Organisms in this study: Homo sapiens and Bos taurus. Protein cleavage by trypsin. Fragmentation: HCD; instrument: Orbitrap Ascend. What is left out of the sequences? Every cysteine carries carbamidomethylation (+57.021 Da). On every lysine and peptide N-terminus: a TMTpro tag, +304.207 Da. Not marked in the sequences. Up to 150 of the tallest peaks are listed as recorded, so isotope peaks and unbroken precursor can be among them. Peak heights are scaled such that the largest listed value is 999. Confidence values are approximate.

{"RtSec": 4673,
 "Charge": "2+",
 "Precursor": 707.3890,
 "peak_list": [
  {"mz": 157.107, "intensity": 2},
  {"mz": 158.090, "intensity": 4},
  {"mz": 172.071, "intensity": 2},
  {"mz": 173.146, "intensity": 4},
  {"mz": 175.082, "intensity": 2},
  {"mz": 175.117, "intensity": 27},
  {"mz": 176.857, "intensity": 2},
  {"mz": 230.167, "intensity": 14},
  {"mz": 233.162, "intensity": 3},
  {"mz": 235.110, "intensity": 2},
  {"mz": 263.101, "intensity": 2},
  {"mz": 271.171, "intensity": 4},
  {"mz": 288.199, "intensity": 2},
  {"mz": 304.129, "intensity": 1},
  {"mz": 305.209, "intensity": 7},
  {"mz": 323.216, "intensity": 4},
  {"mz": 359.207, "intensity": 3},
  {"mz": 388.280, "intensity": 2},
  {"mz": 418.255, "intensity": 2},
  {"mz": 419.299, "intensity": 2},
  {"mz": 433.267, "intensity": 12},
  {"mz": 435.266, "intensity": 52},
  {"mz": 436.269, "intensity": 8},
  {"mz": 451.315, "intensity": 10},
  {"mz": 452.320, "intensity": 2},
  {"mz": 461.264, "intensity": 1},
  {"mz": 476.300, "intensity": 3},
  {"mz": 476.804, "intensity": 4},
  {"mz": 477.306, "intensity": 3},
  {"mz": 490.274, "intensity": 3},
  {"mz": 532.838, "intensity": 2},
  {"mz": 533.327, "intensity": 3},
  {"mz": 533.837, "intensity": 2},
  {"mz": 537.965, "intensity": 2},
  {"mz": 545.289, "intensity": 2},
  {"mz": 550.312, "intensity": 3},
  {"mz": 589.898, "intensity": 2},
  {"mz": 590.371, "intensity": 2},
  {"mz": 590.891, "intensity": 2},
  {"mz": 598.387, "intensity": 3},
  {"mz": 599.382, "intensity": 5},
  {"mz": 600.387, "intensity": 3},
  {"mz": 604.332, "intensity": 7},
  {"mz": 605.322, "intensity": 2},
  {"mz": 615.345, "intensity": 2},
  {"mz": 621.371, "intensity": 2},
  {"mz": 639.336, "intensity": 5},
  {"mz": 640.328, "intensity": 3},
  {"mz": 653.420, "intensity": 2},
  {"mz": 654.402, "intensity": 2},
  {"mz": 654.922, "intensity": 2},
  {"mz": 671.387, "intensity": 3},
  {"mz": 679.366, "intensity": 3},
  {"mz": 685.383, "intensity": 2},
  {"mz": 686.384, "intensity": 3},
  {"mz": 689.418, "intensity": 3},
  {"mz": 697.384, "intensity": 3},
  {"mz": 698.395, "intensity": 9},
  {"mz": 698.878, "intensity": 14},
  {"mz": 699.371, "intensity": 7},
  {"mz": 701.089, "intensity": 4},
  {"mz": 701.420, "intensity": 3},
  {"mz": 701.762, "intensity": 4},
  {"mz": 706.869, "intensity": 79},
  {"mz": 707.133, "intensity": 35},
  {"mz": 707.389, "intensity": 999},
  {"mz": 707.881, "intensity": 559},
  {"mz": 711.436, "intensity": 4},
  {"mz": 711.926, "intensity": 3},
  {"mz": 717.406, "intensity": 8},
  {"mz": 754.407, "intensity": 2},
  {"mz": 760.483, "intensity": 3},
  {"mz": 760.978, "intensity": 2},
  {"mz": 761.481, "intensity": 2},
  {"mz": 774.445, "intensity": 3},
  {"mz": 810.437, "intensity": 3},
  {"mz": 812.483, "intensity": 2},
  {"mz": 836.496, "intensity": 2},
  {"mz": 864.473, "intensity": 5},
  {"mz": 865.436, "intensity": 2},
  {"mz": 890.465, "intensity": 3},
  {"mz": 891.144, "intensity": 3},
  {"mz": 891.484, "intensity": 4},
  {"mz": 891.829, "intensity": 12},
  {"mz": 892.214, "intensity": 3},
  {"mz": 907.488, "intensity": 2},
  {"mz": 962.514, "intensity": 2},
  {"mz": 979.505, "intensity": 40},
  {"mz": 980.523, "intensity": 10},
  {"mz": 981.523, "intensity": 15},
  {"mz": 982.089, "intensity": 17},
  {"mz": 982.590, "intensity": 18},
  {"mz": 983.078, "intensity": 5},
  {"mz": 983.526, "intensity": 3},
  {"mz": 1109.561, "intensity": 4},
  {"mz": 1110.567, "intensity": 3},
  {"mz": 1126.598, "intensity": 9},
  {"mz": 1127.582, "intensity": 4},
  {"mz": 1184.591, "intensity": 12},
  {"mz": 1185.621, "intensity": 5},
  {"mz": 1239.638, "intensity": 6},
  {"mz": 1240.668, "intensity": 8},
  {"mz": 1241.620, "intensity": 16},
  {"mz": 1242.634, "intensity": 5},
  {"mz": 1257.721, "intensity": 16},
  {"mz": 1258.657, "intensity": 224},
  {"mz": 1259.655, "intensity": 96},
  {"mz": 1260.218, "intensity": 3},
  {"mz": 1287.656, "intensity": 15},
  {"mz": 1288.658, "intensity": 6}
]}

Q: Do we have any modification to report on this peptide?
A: None.

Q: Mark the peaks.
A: 175.12: y(1) +R; 288.20: y(2) +L; 435.27: y(3) +F; 810.44: y(6) +LFD; 981.52: y(8) +GN; 433.27: b(1) +Q; 604.33: b(3) +GN; 717.41: b(4) +L; 864.47: b(5) +F; 979.51: b(6) +D; 1239.64: b(8) +FL; 157.11: y(1)-H2O; 158.09: y(1)-NH3; 271.17: y(2)-NH3; 1109.56: b(7)-NH3; 689.42: a(4); 698.40: prec-H2O++; 698.88: prec-NH3++; 707.39: prec++; 305.21: intact tag; 436.27: y(3) isotope; 1110.57: b(7)-NH3 isotope

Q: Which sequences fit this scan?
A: QGNLFDFLR - firm, 99%